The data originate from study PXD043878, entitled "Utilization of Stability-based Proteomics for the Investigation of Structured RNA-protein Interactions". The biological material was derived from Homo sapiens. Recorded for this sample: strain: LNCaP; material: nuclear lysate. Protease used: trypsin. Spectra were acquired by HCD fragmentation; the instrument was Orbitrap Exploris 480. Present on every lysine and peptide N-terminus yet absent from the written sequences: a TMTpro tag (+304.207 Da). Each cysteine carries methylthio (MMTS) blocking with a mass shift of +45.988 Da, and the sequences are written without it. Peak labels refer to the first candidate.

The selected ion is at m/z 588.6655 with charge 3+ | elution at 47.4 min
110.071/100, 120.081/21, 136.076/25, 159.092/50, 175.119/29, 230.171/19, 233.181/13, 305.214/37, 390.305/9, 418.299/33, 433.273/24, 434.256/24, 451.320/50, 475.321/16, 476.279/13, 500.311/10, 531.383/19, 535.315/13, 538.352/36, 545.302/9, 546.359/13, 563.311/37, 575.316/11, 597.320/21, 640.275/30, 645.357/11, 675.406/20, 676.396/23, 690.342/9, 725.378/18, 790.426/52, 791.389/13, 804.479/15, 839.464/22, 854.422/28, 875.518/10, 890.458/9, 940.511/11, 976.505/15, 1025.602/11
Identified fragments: 451.320: y1 +K | 538.352: y2 +S | 545.302: y6 2+ | 433.273: b1 +Q | 546.359: b2 +L | 675.406: b3 +E | 790.426: b4 +D | 976.505: b5 +W | 110.071: imm(H) | 159.092: imm(W) | 305.214: tag ion
Candidates, best first:
1) QLEDWLHSK, probability 99%
Modified residues: only the fixed ones
Theoretical neutral mass: 1762.9863 Da
Mass error: -6.6 ppm
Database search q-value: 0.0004
Protein: DNA repair protein RAD50 (RAD50, Q92878)
Residues: 575-583
Neutral mass: 1762.975 Da
Stretches of unproven order: L6-H7